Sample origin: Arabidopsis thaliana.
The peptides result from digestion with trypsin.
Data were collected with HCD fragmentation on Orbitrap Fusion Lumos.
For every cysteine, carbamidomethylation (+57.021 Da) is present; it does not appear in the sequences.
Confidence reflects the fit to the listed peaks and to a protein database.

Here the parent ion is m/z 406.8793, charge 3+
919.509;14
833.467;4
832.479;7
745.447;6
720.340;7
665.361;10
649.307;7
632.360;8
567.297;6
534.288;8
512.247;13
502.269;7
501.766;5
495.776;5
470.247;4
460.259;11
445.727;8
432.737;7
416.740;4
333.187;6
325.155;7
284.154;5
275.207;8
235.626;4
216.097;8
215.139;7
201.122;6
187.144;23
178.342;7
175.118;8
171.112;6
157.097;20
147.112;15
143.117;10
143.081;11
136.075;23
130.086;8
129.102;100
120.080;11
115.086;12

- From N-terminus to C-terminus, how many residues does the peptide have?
  It contains 11 residues.

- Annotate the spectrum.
  175.118: y1 +R | 512.247: y4 +SYS | 649.307: y5 +H | 325.155: y5 2+ | 720.340: y6 +A | 445.727: y8 2+ +GL | 502.269: y9 2+ +L | 216.097: b2 +SQ | 136.075: immonium Y

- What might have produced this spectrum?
  SQLGLAHSYSR
Certainty: 99%
Runners-up: -
Apparently also in the isolation window: GVAASSLEEVKK (3+), giving 147.112: y1 | 157.097: b2 | 275.207: y2 | 632.360: y5 | 745.447: y6 | 832.479: y7 | 919.509: y8